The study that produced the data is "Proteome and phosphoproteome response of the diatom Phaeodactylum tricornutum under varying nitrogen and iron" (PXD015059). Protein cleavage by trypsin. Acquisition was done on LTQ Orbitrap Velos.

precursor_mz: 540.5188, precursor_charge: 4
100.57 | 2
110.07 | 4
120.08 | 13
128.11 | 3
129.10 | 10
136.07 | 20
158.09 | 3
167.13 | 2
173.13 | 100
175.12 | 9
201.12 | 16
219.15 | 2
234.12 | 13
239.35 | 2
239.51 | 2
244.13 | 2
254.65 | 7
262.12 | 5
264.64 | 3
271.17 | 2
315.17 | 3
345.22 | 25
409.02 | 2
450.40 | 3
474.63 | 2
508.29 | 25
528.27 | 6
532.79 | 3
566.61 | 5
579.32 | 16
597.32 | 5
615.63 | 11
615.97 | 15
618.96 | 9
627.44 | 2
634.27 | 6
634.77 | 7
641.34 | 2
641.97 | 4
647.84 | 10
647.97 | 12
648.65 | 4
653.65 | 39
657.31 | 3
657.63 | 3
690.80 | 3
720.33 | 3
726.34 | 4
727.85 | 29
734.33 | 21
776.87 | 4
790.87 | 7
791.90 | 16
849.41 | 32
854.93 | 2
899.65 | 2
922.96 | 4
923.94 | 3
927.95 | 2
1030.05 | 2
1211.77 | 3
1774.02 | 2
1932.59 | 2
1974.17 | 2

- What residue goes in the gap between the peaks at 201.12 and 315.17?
  The step is 114.05; asparagine (N) has residue mass 114.04 and matches it.

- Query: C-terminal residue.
  It is arginine (R).

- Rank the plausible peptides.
  SINFDKC(+57.02)TERSEIAYGLR (99%)

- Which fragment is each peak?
  120.08 is immonium F; 136.07 is immonium Y; 158.09 is y1-NH3; 173.13 is a2; 175.12 is y1; 201.12 is b2; 234.12 is internal NF-CO; 244.13 is internal DK; 254.65 is y4^2; 262.12 is internal NF; 271.17 is y2-NH3; 315.17 is b3; 345.22 is y3; 508.29 is y4; 528.27 is y13^3; 532.79 is y9^2; 566.61 is y14^3; 579.32 is y5; 597.32 is y10^2; 615.63 is y15^3; 615.97 is y15^3 iso1; 647.84 is y11^2; 653.65 is y16^3; 727.85 is y12^2; 734.33 is b12^2; 790.87 is b13^2; 791.90 is y13^2; 849.41 is y14^2

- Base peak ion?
  m/z 173.13 = a2; the first 2 residues (SI), charge 1+, minus CO.